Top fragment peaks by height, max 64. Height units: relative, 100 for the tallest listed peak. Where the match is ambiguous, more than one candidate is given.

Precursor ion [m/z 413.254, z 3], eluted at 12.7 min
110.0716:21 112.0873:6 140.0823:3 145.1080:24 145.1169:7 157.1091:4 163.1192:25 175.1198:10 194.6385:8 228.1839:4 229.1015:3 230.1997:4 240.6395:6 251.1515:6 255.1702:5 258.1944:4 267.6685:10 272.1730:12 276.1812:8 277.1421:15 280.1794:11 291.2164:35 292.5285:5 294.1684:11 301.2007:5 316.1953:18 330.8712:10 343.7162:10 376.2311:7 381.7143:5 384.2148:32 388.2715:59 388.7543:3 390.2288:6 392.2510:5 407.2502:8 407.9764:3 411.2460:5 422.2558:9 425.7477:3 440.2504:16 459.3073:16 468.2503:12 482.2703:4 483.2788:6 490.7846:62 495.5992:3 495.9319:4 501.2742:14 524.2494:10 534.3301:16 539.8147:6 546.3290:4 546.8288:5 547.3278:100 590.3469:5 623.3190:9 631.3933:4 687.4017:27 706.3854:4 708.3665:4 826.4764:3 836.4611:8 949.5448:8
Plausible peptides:
* (itraq4)-IHRPMAPK(itraq4) (0.99)
PTMs: an iTRAQ 4-plex tag on the N-terminus and an iTRAQ 4-plex tag on K8 | Source protein: CUE domain-containing protein 2 (CUEDC2, Q9H467) | Organism: Homo sapiens
Interpreted peaks: imm(H) = 110.0716, imm(R-NH3) = 112.0873, whole tag = 145.1080, y2(2+) = 194.6385, PM internal = 229.1015, a1 = 230.1997, b1 = 258.1944, b3-NH3(2+) = 267.6685, b3(2+) = 276.1812, y1 = 291.2164, HR internal = 294.1684, b4-NH3(2+) = 316.1953, b5-NH3(2+) = 381.7143, y2 = 388.2715, b5(2+) = 390.2288, p-H2O(3+) = 407.2502, y6(2+) = 422.2558, b6(2+) = 425.7477, y3 = 459.3073, y7-NH3(2+) = 482.2703, y7(2+) = 490.7846, b3-NH3 = 534.3301, y4 = 590.3469, y5 = 687.4017, y6-NH3 = 826.4764

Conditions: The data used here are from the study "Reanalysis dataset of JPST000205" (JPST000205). The sample was sourced from Homo sapiens. Protein cleavage by trypsin. The instrument was LTQ Orbitrap Velos.